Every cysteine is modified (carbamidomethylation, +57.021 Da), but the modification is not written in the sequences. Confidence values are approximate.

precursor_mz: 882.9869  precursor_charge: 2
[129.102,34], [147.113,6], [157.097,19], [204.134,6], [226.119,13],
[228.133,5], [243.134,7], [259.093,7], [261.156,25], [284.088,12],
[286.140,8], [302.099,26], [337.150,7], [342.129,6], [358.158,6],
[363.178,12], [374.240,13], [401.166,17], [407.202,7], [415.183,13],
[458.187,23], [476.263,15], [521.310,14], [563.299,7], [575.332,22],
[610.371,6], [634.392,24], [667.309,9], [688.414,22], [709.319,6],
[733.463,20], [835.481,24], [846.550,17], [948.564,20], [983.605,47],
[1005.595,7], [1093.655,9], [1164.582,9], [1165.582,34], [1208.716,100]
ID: [Carbamyl]-IEDGVPQHLVLFLGGK
Est. probability: 0.90
Lower-ranked matches: none in contention
Calculated mass: 1763.9570 Da; Precursor error: +1.3 ppm; Protein: Collagen alpha-3(VI) chain (Col6a3, E9PWQ3); Neutral mass: 1763.959 Da; Order not shown by the fragments: P6-Q7
Annotated peaks:
a1 129.102
y1 147.113
b1 157.097
y2 204.134
internal-PQ 226.119
internal-LGG 228.133
y3 261.156
internal-EDG-H2O 284.088
b2 286.140
internal-EDG 302.099
internal-PQH 363.178
y4 374.240
b3 401.166
b4 458.187
internal-PQHL 476.263
y5 521.310
internal-PQHLV 575.332
y6 634.392
internal-PQHLVL 688.414
y7 733.463
y8 846.550
y9 983.605
y11 1208.716

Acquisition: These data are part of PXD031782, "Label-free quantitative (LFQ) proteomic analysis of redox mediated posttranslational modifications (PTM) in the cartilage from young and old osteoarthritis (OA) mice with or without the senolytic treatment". The biological material was derived from Mus musculus. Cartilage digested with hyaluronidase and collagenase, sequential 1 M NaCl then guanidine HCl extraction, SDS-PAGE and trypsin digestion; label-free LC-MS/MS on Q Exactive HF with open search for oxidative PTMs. The digest was prepared with trypsin. Recorded on Q Exactive HF.